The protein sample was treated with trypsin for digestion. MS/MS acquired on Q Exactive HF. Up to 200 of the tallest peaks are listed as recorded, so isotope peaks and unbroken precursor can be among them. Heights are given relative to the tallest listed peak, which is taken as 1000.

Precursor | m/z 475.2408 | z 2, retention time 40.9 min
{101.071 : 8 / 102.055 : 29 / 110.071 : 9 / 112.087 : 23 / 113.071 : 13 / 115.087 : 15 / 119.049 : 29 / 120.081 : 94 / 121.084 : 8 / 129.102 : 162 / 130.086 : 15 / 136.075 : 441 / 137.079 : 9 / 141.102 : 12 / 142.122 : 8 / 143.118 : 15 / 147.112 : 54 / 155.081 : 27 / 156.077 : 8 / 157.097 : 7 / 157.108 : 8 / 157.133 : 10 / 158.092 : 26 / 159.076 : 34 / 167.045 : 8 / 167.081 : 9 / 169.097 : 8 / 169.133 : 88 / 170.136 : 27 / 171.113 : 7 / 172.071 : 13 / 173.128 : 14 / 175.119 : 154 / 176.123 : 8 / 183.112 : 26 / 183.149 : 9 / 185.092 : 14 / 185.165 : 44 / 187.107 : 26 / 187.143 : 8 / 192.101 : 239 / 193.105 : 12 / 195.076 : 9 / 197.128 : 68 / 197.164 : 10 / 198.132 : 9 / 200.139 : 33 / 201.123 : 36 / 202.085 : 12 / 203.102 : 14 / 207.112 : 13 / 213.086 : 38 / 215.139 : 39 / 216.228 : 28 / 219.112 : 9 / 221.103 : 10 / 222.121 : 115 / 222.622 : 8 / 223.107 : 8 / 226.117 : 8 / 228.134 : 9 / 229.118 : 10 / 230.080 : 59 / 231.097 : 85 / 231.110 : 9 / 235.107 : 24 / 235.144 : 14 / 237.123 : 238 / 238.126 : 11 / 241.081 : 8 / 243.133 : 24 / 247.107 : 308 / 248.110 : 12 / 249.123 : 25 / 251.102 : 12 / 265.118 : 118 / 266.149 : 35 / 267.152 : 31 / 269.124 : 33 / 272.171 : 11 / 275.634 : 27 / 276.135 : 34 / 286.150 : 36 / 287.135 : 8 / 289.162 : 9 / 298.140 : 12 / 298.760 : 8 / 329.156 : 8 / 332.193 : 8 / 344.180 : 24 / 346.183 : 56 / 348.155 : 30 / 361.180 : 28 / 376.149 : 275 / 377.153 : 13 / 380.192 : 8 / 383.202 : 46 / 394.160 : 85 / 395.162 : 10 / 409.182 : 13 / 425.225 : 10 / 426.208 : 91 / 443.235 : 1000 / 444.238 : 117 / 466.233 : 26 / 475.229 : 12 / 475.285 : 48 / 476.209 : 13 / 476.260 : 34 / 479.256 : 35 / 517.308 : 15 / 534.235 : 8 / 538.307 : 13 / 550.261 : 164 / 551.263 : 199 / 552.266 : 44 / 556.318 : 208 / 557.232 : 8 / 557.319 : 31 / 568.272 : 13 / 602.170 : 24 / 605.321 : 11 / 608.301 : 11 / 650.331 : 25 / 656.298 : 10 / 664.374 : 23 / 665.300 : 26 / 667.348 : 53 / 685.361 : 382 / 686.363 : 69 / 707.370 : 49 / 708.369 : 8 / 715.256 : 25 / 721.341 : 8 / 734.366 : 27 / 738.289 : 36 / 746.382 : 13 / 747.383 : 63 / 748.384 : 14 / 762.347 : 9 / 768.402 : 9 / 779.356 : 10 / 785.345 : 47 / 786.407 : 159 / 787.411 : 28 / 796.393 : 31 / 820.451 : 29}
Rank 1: YTEIPGGGR [0.99]
Molecular formula: C41H64N12O14
Monoisotopic mass: 948.4665 Da
Precursor mass error: +0.6 ppm
Backbone bonds with an ion: 7 of 8
Termini: one end was not made by the enzyme
Annotation:
102.06	imm(E)
112.09	imm(R-NH3)
136.08	imm(Y)
137.08	imm(Y) isotope
155.08	int PG
157.11	y1-H2O
158.09	y1-NH3
172.07	int GGG
175.12	y1
176.12	y1 isotope
203.10	int TE-CO
213.09	int TE-H2O
215.14	int EI-CO
222.12	y5(2+)
222.62	y5(2+) isotope
231.10	int TE
237.12	a2
238.13	a2 isotope
243.13	int EI
247.11	b2-H2O
248.11	b2-H2O isotope
265.12	b2
269.12	int PGGG
289.16	y3
329.16	y4-NH3
344.18	int TEI
346.18	y4
376.15	b3-H2O
377.15	b3-H2O isotope
394.16	b3
395.16	b3 isotope
426.21	y5-NH3
443.24	y5
444.24	y5 isotope
466.23	precursor-H2O(2+)
556.32	y6
557.32	y6 isotope
667.35	y7-H2O
685.36	y7
686.36	y7 isotope
768.40	y8-H2O
786.41	y8
787.41	y8 isotope